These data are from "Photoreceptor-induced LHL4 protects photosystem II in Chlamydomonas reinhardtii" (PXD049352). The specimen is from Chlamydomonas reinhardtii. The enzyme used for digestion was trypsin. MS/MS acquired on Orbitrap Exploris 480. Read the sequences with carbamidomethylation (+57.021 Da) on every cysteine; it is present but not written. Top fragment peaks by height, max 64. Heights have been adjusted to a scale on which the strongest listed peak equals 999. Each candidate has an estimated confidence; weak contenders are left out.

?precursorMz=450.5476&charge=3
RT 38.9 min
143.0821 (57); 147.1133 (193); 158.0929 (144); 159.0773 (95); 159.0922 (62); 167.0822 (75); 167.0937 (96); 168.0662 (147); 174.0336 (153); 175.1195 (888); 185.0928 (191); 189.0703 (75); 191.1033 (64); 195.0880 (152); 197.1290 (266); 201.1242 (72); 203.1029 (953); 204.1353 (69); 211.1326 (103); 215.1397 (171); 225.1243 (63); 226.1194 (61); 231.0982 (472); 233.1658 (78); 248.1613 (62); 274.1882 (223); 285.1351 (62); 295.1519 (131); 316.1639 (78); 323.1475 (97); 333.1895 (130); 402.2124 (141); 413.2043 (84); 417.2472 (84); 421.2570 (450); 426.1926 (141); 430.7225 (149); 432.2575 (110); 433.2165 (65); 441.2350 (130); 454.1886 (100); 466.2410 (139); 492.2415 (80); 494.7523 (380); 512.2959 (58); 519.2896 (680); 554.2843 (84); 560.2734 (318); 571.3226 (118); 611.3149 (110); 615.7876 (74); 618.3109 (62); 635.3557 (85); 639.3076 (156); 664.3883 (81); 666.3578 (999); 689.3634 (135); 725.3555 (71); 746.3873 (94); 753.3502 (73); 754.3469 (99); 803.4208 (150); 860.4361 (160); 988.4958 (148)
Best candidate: TEMGAGHFSVTGR (confidence 99%)
PTMs: none
Chemical formula: C56H88N18O19S
Calculated mass: 1348.6194 Da
Intensity explained: 60%
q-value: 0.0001
Species: Chlamydomonas reinhardtii
Residues whose order the peaks leave open: T1-E2, T11-G12
Fragment matches:
158.0929	y1-NH3
159.0773	internal TG
167.0937	internal GH-CO
175.1195	y1
189.0703	internal MG
195.0880	internal GH
201.1242	internal VT
203.1029	a2
231.0982	b2
285.1351	internal HF
316.1639	y3-NH3
323.1475	internal GAGH
333.1895	y3
402.2124	y7 2+
430.7225	y8 2+
432.2575	y4
466.2410	y9 2+
494.7523	y10 2+
519.2896	y5
560.2734	y11 2+
615.7876	y12-H2O 2+
666.3578	y6
803.4208	y7
860.4361	y8
988.4958	y10